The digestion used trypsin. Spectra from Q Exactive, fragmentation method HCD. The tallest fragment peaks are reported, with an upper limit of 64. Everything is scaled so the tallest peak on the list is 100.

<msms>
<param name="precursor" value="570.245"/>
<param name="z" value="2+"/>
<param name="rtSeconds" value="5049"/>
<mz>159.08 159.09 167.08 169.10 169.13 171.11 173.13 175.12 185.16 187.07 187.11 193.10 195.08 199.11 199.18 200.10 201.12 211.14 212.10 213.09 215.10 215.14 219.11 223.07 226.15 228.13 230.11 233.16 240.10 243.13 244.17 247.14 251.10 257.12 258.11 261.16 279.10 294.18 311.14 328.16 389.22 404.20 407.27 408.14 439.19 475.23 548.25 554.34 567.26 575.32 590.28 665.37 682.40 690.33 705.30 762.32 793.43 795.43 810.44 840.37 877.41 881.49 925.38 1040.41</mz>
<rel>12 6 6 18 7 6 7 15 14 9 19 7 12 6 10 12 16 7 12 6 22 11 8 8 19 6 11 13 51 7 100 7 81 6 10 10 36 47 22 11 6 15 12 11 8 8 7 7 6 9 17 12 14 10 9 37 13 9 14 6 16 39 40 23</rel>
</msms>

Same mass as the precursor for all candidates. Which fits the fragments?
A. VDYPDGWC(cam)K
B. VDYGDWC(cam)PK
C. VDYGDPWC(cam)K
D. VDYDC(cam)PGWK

B. Count of matched b and y ions: 4 for A, 8 for B, 6 for C and 4 for D.

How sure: near certain
Peaks accounted for:
159.09  imm. W
187.11  a2
215.10  b2
226.15  y2-18
244.17  y2
404.20  y3
590.28  y4
705.30  y5
762.32  y6
925.38  y7
1040.41  y8